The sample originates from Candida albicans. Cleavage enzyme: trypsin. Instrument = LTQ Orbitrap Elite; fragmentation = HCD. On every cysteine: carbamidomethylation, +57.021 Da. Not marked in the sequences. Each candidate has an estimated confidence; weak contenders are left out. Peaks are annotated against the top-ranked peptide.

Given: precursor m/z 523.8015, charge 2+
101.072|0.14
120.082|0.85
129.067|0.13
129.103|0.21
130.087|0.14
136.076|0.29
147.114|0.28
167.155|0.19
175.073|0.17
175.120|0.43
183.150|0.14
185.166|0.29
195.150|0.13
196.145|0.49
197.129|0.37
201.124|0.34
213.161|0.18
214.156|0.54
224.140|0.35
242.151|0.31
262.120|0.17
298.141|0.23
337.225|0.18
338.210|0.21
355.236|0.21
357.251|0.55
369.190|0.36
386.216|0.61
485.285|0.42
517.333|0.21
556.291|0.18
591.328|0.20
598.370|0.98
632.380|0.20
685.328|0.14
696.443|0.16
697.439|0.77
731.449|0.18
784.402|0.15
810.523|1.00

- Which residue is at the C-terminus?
  Lysine (K)

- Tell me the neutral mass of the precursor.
  It comes to 1045.588 Da, via (m/z − 1.00728) × 2.

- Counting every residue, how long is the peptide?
  9 residues in total.

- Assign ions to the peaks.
  147.114 = y1; 357.251 = y3; 632.380 = y5; 731.449 = y6; 129.103 = y1-H2O; 130.087 = y1-NH3; 298.141 = b3-H2O; 175.073 = a2; 101.072 = immonium Q; 120.082 = immonium F

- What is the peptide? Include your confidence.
  * DSLVFQPIK (0.99)

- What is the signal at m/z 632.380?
  Ion: y5. m/z: 632.380. Corresponds to the last 5 residues (FQPIK), charge 1+.